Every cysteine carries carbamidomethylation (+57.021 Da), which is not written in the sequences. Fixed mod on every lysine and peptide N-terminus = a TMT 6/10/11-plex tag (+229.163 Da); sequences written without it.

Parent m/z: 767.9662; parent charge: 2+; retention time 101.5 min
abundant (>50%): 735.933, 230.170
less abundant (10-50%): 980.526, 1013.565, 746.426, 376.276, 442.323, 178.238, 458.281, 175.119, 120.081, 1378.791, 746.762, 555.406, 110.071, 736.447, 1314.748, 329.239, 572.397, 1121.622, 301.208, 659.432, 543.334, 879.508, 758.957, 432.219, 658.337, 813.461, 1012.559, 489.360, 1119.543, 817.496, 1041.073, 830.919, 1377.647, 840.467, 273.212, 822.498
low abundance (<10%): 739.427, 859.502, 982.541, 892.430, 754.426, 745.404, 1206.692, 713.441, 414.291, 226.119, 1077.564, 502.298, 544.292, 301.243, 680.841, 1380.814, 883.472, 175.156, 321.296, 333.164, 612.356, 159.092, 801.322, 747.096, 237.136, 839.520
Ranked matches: {"AIELGYSPVK": "98%"}
Modifications: only the fixed ones | Formula: C66[13C]8H121N13[15N]2O19 | Precursor mass error: +0.4 ppm | Bond coverage: 8 of 9 | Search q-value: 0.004 | Organism: Felis catus
Fragment annotation:
* 376.28 = y1 +K
* 572.40 = y3 +PV
* 659.43 = y4 +S
* 822.50 = y5 +Y
* 879.51 = y6 +G
* 1121.62 = y8 +EL
* 301.21 = b1 +A
* 414.29 = b2 +I
* 543.33 = b3 +E
* 713.44 = b5 +LG
* 273.21 = a1
* 758.96 = precursor-H2O++
* 230.17 = whole tag

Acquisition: Derived from Felis catus. Experimental condition: material: kidney medulla. The protein sample was treated with trypsin for digestion. MS/MS acquired on Orbitrap Fusion Lumos.